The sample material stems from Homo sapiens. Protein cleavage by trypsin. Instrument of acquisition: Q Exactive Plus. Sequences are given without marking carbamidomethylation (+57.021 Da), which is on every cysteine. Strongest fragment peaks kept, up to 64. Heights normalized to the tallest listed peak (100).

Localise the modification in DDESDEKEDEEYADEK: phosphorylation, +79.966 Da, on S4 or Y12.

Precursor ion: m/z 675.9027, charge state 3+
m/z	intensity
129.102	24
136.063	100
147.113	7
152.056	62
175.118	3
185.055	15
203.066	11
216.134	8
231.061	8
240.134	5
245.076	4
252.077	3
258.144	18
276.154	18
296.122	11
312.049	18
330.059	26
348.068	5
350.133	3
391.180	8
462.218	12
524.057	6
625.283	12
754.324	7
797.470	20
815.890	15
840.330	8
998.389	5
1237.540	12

The modification is located at S4, i.e. DDES(ph)DEKEDEEYADEK. The modification must be on S4, not on Y12, to fit y5 at 625.283, y6 at 754.324 and y8 at 998.389.

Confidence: 0.99
Identified fragments: 129.102 is y1-H2O, 147.113 is y1, 203.066 is a2, 231.061 is b2, 258.144 is y2-H2O, 276.154 is y2, 350.133 is internal YAD, 391.180 is y3, 462.218 is y4, 625.283 is y5, 754.324 is y6, 998.389 is y8